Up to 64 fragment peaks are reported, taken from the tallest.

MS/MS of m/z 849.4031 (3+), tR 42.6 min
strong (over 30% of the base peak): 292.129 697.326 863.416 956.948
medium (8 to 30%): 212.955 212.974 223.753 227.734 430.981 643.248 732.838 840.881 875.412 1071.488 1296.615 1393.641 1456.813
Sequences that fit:
1. AGYLTQYGVEAPPHTQESQAQDR (confidence 90%)
PTMs: none | Matched intensity: 61% | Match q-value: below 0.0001 | Source protein: Prostacyclin synthase (PTGIS, Q29626) | Position in protein: 175-197 | Taxon: Bos taurus | Neutral mass: 2545.187 Da | Stretches of unproven order: A1-Y3, T5-Q6, G8-E10, P13-R23
Identified fragments: 292.129 = b3; 697.326 = y12++; 732.838 = y13++; 875.412 = y16++; 956.948 = y17++; 1071.488 = y19++; 1296.615 = y11; 1393.641 = y12

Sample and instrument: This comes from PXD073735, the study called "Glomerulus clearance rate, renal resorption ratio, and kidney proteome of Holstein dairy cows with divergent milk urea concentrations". The sample was sourced from Bos taurus. Proteolysis: trypsin. Source instrument: Q Exactive HF.